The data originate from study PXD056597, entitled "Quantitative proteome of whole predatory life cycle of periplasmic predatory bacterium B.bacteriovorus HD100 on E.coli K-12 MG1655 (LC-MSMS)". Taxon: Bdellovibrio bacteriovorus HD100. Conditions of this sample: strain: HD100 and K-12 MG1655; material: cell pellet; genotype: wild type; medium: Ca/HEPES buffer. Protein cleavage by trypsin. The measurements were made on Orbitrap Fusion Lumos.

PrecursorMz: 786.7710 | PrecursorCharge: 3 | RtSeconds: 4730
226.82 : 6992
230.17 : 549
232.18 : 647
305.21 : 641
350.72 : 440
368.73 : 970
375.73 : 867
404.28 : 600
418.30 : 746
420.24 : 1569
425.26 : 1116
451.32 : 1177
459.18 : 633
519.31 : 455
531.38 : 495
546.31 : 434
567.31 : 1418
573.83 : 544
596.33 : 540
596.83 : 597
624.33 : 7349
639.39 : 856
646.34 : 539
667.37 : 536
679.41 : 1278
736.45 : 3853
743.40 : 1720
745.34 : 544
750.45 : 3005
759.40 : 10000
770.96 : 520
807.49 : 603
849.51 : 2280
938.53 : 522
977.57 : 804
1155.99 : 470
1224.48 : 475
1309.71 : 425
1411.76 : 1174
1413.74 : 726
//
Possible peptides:
1) [TMTpro]-VFQAVQNTDLMAPSTK[TMTpro], probability 0.99
Precursor mass error: +0.1 ppm
Share of listed intensity explained: 29%
Backbone bonds with an ion: 10 of 15
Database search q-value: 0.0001
Protein: Type 2 DNA topoisomerase 6 subunit B (top6B, Q6MJB6)
Order not fixed by the main ion series: F2-Q3, N7-L10, S14-T15
Labelled peaks:
305.21 tag ion
368.73 y4++
404.28 b1
451.32 y1
459.18 internal QNTD
639.39 y3
679.41 b3
736.45 y4
750.45 b4
807.49 y5
849.51 b5
938.53 y6
977.57 b6